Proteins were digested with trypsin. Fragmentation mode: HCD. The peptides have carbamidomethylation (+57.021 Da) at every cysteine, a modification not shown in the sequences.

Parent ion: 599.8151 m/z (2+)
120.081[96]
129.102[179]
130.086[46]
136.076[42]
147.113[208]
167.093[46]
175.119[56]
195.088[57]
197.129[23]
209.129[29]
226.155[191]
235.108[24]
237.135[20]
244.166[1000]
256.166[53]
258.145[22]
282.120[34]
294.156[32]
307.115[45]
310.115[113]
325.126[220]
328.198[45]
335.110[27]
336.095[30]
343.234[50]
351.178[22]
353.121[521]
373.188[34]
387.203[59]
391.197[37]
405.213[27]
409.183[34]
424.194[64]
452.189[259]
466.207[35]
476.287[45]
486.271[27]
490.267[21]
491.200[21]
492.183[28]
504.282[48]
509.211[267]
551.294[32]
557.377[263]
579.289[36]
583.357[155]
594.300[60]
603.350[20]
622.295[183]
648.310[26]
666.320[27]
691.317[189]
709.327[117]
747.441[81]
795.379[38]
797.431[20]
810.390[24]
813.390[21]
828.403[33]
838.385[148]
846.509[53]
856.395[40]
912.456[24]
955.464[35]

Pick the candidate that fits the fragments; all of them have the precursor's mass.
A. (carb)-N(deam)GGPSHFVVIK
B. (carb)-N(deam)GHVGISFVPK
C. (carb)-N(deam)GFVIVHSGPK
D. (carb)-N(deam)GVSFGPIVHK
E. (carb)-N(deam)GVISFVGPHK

Option B: (carb)-N(deam)GHVGISFVPK. Matched b and y ion counts: 1 for A, 12 for B, 3 for C, 1 for D and 1 for E.

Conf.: 0.99
Assigned peaks:
imm F: 120.081
y_1-H2O: 129.102
y_1-NH3: 130.086
y_1: 147.113
GH-CO internal: 167.093
GH internal: 195.088
VP internal: 197.129
y_2-H2O: 226.155
SF internal: 235.108
HV internal: 237.135
y_2: 244.166
GIS internal: 258.145
GHV internal: 294.156
a_3: 325.126
b_3-H2O: 335.110
b_3-NH3: 336.095
y_3: 343.234
GHVG internal: 351.178
b_3: 353.121
GISF internal: 405.213
a_4: 424.194
b_4: 452.189
b_5-H2O: 491.200
b_5-NH3: 492.183
b_5: 509.211
a_6: 594.300
b_6: 622.295
b_7-H2O: 691.317
b_7: 709.327
y_7: 747.441
a_8: 828.403
b_8-H2O: 838.385
y_8: 846.509
b_8: 856.395
b_9: 955.464